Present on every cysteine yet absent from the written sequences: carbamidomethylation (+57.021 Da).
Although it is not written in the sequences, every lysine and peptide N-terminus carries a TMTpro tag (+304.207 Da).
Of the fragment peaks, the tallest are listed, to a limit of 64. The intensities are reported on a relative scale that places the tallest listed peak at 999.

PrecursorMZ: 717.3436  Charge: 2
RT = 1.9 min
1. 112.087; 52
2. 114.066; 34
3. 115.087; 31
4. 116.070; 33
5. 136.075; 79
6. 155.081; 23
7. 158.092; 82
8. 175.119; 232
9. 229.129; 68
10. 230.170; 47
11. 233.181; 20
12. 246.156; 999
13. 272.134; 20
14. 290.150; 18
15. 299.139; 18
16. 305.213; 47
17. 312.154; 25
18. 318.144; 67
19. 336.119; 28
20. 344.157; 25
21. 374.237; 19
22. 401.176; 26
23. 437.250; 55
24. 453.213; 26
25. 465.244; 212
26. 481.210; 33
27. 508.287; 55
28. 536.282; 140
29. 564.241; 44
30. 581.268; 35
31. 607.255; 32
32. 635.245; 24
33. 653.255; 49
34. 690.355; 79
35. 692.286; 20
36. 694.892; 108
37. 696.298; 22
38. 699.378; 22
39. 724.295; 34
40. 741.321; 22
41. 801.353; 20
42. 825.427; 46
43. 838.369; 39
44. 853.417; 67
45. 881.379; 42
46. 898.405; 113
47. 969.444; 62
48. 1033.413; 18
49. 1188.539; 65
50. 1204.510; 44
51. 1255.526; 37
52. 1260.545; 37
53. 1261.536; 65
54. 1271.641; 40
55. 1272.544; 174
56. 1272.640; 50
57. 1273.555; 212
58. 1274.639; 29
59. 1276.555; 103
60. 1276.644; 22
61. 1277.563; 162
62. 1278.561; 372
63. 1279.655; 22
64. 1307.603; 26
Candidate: CAPGYYGDAR
How sure: high
Alternative assignments: n/a
Modifications: only the fixed ones
Monoisotopic mass: 1432.6730 Da
Explained intensity: 58%
Cleavages seen: 7 of 9
Observed mass: 1432.673 Da
Assigned peaks: 112.087 is imm R-NH3; 136.075 is imm Y; 155.081 is PG internal; 158.092 is y_1-NH3+; 175.119 is y_1+; 229.129 is y_2-NH3+; 246.156 is y_2+; 305.213 is intact tag; 318.144 is PGY internal; 336.119 is YGD internal; 344.157 is y_3-NH3+; 401.176 is y_7++; 437.250 is a_1+; 465.244 is b_1+; 481.210 is PGYY internal; 508.287 is a_2+; 536.282 is b_2+; 564.241 is y_5-NH3+; 581.268 is y_5+; 653.255 is PGYYGD internal; 690.355 is b_4+; 801.353 is y_7+; 825.427 is a_5+; 853.417 is b_5+; 881.379 is y_8-NH3+; 898.405 is y_8+; 969.444 is y_9+; 1188.539 is b_8+

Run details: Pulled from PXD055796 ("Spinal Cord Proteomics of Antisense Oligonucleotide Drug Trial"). Species of origin: Homo sapiens. Sample conditions: run type: fraction series; material: spinal cord tissue; extract: high-pH reversed-phase peptide fraction; fraction: 57. The proteins underwent trypsin digestion. For these measurements the instrument was Orbitrap Astral and fragmentation was done by HCD.